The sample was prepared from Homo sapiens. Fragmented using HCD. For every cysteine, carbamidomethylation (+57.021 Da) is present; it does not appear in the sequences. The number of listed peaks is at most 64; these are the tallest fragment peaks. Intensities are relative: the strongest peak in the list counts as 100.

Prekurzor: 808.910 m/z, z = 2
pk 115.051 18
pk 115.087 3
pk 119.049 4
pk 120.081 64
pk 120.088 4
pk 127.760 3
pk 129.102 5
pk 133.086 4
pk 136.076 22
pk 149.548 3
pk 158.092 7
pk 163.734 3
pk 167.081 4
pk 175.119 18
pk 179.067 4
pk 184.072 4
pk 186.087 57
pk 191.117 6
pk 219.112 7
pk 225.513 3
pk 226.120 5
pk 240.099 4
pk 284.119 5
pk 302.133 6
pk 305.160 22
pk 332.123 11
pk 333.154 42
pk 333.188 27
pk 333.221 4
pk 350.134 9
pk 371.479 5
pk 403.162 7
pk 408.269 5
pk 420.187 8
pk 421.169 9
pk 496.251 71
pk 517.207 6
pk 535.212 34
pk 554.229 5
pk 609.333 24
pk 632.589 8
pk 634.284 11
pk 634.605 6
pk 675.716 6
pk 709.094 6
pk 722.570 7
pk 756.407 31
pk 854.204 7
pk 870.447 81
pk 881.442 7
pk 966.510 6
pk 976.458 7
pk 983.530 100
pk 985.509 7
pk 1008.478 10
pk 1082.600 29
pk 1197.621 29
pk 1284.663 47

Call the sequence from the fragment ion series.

The 2+ precursor ion, m/z 808.910, has neutral mass 1615.805 Da.

The y series is read from the C-terminus and starts from water plus a proton (19.018):
y1 175.119: +156.101 = R
y3 333.188: +158.069 = maybe A + S, or G + T; order not shown
y4 496.251: +163.063 = Y
y5 609.333: +113.082 = L/I
y6 756.407: +147.074 = F
y7 870.447: +114.040 = N
y8 983.530: +113.083 = L/I
y9 1082.600: +99.070 = V
y10 1197.621: +115.021 = D
y11 1284.663: +87.042 = S
MH+ - last y ion: 332.15 = a gap (residues unknown)

The b series goes from the N-terminus, and its starting value is a proton (1.007):
b ion 115.051: +114.044 = a mass that would fit N, or G + G
b ion 186.087: +71.036 = A
b ion 333.154: +147.067 = F
b ion 420.187: +87.033 = S
b ion 535.212: +115.025 = D
b ion 634.284: +99.072 = V
b ion 1008.478: +374.194 = a gap (residues unknown)

Result: <gap 114.044>AFSDVLNFLY<gap 158.069>R, incomplete where a mass is shown. L stands for leucine or isoleucine, which have the same mass.

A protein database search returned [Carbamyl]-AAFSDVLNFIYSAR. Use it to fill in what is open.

[Carbamyl]-A weighs 114.043, for the gap of 114.044.
SA weighs 158.069, for the gap of 158.069.
The peptide's calculated mass is 1615.799 Da.

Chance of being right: 99%
Explained peaks:
983.530: y8
870.447: y7
496.251: y4
120.081: immonium F
186.087: b2
1284.663: y11
333.154: b3
535.212: b5
756.407: y6
1082.600: y9
1197.621: y10
333.188: y3
609.333: y5
305.160: a3
136.076: immonium Y
175.119: y1
115.051: b1
634.284: b6
332.123: int FSD-H2O
1008.478: b9
350.134: int FSD
421.169: int AFSD
420.187: b4
158.092: a2
219.112: int AF
517.207: b5-H2O
966.510: y8-NH3
302.133: int SDV
191.117: int AF-CO